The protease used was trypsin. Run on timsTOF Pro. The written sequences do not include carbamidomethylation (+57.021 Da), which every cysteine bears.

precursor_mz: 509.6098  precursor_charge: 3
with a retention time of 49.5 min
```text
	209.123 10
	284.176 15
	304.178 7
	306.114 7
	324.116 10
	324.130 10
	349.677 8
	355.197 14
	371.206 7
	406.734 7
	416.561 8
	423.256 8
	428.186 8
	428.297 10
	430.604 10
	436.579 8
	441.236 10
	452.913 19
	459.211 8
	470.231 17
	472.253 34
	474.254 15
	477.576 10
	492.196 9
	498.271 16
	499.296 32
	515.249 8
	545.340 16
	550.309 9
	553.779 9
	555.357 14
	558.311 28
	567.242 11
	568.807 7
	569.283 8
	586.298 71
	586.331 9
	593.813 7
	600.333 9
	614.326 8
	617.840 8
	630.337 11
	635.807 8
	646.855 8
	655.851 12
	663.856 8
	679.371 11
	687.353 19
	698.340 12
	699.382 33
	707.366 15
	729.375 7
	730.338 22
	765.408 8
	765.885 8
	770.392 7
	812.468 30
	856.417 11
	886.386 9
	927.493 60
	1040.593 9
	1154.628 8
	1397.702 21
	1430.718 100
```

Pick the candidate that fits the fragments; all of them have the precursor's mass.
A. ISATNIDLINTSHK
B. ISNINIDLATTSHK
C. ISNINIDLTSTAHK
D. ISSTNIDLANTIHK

Answer: A

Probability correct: 0.99
Interpreted peaks:
ion	m/z
y2	284.176
b4-H2O	355.197
y3	371.206
y7++	406.734
b5-NH3	470.231
y4	472.253
y10-H2O++	568.807
y5	586.298
b6	600.333
y12++	663.856
b7-NH3	698.340
y6	699.382
y13++	707.366
y7	812.468
y8	927.493
y9	1040.593
y10	1154.628